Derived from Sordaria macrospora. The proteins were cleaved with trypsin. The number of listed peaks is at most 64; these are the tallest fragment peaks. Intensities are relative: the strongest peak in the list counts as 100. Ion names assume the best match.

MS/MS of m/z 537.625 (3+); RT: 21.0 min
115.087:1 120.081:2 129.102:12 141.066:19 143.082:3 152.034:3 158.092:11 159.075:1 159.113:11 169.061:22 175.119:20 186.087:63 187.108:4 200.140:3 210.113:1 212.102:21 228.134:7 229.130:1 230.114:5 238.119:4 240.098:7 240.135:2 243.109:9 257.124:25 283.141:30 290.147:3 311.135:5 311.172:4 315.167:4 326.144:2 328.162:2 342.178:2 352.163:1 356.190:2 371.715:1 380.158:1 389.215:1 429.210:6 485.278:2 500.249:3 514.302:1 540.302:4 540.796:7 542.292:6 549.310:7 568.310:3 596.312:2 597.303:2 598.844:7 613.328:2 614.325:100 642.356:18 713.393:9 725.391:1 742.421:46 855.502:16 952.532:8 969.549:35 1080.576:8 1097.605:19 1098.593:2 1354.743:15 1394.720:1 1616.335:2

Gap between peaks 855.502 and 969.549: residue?
Gap 114.047: asparagine (N), residue mass 114.043.

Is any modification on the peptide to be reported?
No modification to report.

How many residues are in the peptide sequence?
The peptide has 15 residues.

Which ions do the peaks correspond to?
175.119 -> y1 +R; 290.147 -> y2 +D; 389.215 -> y3 +V; 614.325 -> y5 +PQ; 742.421 -> y6 +K; 371.715 -> y6++; 855.502 -> y7 +I; 969.549 -> y8 +N; 485.278 -> y8++; 1097.605 -> y9 +Q; 549.310 -> y9++; 598.844 -> y10++ +V; 642.356 -> y11++ +S; 1354.743 -> y12 +A; 713.393 -> y13++ +A; 186.087 -> b2 +AN; 257.124 -> b3 +A; 328.162 -> b4 +A; 500.249 -> y4-NH3; 596.312 -> y5-H2O; 597.303 -> y5-NH3; 725.391 -> y6-NH3; 1080.576 -> y9-NH3; 540.302 -> y9-H2O++; 540.796 -> y9-NH3++; 169.061 -> b2-NH3; 240.098 -> b3-NH3; 311.135 -> b4-NH3; 158.092 -> a2; 229.130 -> a3; 115.087 -> int AA-CO; 141.066 -> int AS-H2O; 143.082 -> int AA; 159.075 -> int AS; 159.113 -> int SV-CO; 187.108 -> int SV; 200.140 -> int VQ-CO; 212.102 -> int AAS-H2O; 228.134 -> int VQ; 230.114 -> int AAS; 243.109 -> int QN; 315.167 -> int SVQ; 342.178 -> int VQN; 356.190 -> int QNI; 429.210 -> int SVQN

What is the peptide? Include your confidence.
#1 ANAASVQNIKPQVDR - 0.99